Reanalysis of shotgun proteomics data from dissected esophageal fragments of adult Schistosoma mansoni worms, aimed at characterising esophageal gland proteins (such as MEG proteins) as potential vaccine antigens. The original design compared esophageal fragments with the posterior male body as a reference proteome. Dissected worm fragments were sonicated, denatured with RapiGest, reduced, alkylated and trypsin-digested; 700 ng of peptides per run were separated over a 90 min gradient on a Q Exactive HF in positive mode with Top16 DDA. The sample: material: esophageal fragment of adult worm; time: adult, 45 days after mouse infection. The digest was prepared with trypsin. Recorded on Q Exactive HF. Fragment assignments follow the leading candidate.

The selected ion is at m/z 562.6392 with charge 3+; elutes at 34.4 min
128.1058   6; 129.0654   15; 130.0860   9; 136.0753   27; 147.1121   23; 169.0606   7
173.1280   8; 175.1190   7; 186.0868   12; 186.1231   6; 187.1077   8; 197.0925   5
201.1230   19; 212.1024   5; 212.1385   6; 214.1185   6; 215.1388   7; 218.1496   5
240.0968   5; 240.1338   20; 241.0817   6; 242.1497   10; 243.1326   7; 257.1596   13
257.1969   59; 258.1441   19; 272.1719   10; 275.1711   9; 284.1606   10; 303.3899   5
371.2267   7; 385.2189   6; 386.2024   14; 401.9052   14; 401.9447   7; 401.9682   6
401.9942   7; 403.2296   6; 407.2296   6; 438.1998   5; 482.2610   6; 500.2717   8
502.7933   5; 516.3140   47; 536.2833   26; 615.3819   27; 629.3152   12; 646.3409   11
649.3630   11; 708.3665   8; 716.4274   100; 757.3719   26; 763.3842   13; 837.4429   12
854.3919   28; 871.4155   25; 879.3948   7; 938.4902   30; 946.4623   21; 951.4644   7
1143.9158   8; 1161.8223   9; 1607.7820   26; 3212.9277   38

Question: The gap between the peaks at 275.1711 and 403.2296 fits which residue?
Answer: gap=128.0585; residue=glutamine (Q); residue mass=128.0586

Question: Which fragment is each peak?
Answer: y1+ +K = 147.1121; y2+ +Q = 275.1711; y3+ +Q = 403.2296; y4+ +L = 516.3140; y5+ +V = 615.3819; y6+ +T = 716.4274; b2+ +KE = 258.1441; b3+ +L = 371.2267; b4+ +E = 500.2717; b5+ +E = 629.3152; b6+ +Q = 757.3719; b7+ +N = 871.4155; y1-NH3+ = 130.0860; y2-H2O+ = 257.1596; y3-H2O+ = 385.2189; y3-NH3+ = 386.2024; b2-H2O+ = 240.1338; b4-H2O+ = 482.2610; b7-NH3+ = 854.3919; int(VT-CO) = 173.1280; int(NV-CO) = 186.1231; int(VT) = 201.1230; int(NV) = 214.1185; int(EL-CO) = 215.1388; int(LQ) = 242.1497; int(EL) = 243.1326

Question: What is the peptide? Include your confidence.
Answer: KELEEQNVTVLQQK [firm]
Probable co-eluting peptide: GQTSTLGNFAK/2 at m/z 562.29, with b2+ = 186.0868; y2+ = 218.1496; y5+ = 536.2833; y6+ = 649.3630; y8+ = 837.4429; y9+ = 938.4902